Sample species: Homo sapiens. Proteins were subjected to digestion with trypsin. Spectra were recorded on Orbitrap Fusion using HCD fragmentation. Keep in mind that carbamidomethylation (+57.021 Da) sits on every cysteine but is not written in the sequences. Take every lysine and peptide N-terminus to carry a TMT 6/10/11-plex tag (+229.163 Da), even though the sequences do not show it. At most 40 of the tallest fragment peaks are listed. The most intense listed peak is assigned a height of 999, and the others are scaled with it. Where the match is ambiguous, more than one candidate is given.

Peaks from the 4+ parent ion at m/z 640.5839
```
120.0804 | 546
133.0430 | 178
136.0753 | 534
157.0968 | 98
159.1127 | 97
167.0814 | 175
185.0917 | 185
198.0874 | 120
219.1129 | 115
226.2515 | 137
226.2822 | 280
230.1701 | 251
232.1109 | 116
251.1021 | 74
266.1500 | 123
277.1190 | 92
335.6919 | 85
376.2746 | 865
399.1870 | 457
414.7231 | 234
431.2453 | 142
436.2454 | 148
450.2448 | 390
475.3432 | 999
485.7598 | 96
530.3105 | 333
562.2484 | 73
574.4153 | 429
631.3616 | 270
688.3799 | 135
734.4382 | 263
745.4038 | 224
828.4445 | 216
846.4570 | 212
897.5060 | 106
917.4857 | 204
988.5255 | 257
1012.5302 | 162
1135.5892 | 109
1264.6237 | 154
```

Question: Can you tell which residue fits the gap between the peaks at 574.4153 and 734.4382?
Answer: With a residue mass of 160.0306, cysteine (C) with carbamidomethylation matches the gap of 160.0229.

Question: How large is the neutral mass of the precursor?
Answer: 2558.306 Da, obtained as 4 × (m/z − 1.00728).

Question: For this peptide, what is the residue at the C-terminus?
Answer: Lysine (K)

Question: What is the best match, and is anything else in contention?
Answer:
1) NSVTGGTAAFEPSVDYCVVK (very strong, 99%)

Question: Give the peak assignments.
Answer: 120.0804 immonium F | 133.0430 immonium C(cam) | 136.0753 immonium Y | 157.0968 internal PS-CO | 167.0814 internal PS-H2O | 185.0917 internal PS | 219.1129 internal AF | 230.1701 whole tag | 277.1190 internal FE | 376.2746 y1 | 399.1870 internal PSVD | 431.2453 b2 | 475.3432 y2 | 530.3105 b3 | 562.2484 internal PSVDY | 574.4153 y3 | 631.3616 b4 | 688.3799 b5 | 734.4382 y4 | 745.4038 b6 | 828.4445 b7-H2O | 846.4570 b7 | 897.5060 y5 | 917.4857 b8 | 988.5255 b9 | 1012.5302 y6 | 1135.5892 b10 | 1264.6237 b11